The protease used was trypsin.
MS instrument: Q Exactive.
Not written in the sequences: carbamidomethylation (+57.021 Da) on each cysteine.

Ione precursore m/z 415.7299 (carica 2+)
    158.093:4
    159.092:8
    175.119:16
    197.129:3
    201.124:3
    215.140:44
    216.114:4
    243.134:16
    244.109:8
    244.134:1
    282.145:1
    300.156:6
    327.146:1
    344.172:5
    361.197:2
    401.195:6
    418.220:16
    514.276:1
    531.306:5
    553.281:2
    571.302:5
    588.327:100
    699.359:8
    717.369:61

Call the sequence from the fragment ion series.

Precursor (2+) at m/z 415.7299: neutral mass 829.445 Da.

Take water plus a proton (19.018) as the start and read the y series from the C-terminus:
y1 175.119: +156.101 = R
y2 361.197: +186.078 = W
y3 418.220: +57.023 = G
y4 531.306: +113.086 = L/I
y5 588.327: +57.021 = G
y6 717.369: +129.042 = E
Last y -> MH+ (whole peptide): 113.08 = L/I

b ions read from the N-terminal end; the starting point is a proton (1.007):
b2 243.134: +242.127 = possibly E + L/I, or K + N (order not shown)
b3 300.156: +57.022 = G

The peptide assignment is IEGLGWR, for which the calculated mass is 829.445 Da. The mass differences alone cannot distinguish L from I.

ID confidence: confident
Ions assigned: y1 = 175.119, y2 = 361.197, y3 = 418.220, y4 = 531.306, y5 = 588.327, y6 = 717.369, b2 = 243.134, b3 = 300.156, y1-NH3 = 158.093, y2-NH3 = 344.172, y3-NH3 = 401.195, y4-NH3 = 514.276, y5-NH3 = 571.302, y6-H2O = 699.359, b3-H2O = 282.145, a2 = 215.140, int(GW-CO) = 216.114, int(GW) = 244.109, Imm-W = 159.092